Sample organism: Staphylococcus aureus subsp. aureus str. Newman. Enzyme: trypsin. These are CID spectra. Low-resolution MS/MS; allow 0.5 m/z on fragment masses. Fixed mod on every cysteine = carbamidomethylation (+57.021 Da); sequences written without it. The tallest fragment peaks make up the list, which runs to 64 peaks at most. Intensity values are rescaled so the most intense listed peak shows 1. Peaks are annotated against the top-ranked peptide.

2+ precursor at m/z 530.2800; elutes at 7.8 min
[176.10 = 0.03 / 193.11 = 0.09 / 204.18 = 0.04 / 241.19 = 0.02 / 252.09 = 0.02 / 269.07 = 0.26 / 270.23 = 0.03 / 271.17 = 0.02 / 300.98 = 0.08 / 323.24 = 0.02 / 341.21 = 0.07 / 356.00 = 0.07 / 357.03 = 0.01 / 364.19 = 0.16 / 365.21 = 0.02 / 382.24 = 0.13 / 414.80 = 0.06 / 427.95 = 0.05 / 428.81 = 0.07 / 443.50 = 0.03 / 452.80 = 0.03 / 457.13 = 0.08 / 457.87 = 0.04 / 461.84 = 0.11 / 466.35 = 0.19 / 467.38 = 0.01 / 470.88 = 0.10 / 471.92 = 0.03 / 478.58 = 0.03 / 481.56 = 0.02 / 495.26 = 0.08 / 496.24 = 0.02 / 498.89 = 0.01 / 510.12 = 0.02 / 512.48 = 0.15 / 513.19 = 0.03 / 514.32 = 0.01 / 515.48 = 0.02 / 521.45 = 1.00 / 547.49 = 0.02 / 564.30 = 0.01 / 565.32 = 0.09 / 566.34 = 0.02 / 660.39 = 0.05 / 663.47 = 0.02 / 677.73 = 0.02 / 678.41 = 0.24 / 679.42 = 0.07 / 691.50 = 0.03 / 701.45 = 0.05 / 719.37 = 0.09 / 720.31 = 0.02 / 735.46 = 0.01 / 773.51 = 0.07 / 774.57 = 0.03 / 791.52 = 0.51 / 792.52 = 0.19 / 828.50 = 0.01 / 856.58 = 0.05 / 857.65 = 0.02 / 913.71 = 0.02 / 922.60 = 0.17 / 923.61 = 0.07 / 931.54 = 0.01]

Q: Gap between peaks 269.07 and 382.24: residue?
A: That is a gap of 113.17, so it matches leucine or isoleucine (L/I) (residue mass 113.08).

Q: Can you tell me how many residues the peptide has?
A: 9 residues long.

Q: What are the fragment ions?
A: y2 = 204.18 | y3 = 341.21 | y5 = 565.32 | y6 = 678.41 | y7 = 791.52 | y8 = 922.60 | y8 2+ = 461.84 | b2 = 269.07 | b3 = 382.24 | b4 = 495.26 | b6 = 719.37 | b7 = 856.58 | y3-H2O = 323.24 | y6-H2O = 660.39 | y7-H2O = 773.51 | b3-H2O = 364.19 | b6-H2O = 701.45 | a6 = 691.50 | precursor-H2O 2+ = 521.45 | b3-H2O isotope = 365.21 | b4 isotope = 496.24 | y5 isotope = 566.34 | y6 isotope = 679.42 | b6 isotope = 720.31 | y7-H2O isotope = 774.57 | y7 isotope = 792.52 | b7 isotope = 857.65 | y8 isotope = 923.61

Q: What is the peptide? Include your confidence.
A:
1) HMILSHHGK (confident)

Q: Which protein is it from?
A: Cmp binding factor 1 (NWMN_1734, A0A0H3KHB0), residues 244 to 252.

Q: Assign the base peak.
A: The peak at m/z 521.45 belongs to precursor-H2O 2+, i.e. the whole peptide after loss of water.

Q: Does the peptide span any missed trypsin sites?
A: None.

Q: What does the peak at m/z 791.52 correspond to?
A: Ion y7 is the peak at m/z 791.52: the last 7 residues (ILSHHGK), charge 1+.